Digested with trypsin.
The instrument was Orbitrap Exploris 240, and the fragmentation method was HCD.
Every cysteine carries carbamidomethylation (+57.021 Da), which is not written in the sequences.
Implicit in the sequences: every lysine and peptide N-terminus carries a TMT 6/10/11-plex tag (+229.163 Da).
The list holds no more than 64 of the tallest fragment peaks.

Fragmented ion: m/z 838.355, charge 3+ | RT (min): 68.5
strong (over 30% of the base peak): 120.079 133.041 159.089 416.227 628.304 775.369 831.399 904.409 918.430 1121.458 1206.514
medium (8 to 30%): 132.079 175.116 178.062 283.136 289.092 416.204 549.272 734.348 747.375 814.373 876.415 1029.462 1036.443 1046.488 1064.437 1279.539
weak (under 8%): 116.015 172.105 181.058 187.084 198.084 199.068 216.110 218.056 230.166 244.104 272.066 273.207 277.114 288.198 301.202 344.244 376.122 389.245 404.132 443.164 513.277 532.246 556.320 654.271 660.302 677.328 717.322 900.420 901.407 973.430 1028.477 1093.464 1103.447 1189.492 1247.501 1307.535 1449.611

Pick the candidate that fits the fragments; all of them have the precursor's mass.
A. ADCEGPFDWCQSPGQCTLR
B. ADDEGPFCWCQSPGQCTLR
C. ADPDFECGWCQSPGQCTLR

Choice C (ADPDFECGWCQSPGQCTLR). How many b and y ions does each candidate match? 15 for A, 18 for B and 20 for C.

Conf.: almost certain
Peak identities: 120.079 imm F | 133.041 imm C(cam) | 159.089 imm W | 175.116 y1 | 216.110 internal GW-CO | 218.056 internal CG | 230.166 tag ion | 244.104 internal GW | 273.207 a1 | 277.114 internal FE | 283.136 internal PGQ | 288.198 y2 | 289.092 internal CQ | 301.202 b1 | 376.122 internal CQS | 389.245 y3 | 404.132 internal CGW | 416.204 y7^2 | 416.227 b2 | 443.164 internal PGQC | 513.277 b3 | 532.246 y4-NH3 | 549.272 y4 | 628.304 b4 | 660.302 y5-NH3 | 677.328 y5 | 717.322 y6-NH3 | 734.348 y6 | 747.375 a5 | 775.369 b5 | 814.373 y7-NH3 | 831.399 y7 | 876.415 a6 | 900.420 y8-H2O | 901.407 y8-NH3 | 904.409 b6 | 918.430 y8 | 1028.477 y9-H2O | 1029.462 y9-NH3 | 1036.443 a7 | 1046.488 y9 | 1064.437 b7 | 1093.464 a8 | 1103.447 b8-H2O | 1121.458 b8 | 1189.492 y10-NH3 | 1206.514 y10 | 1279.539 a9 | 1307.535 b9 | 1449.611 y12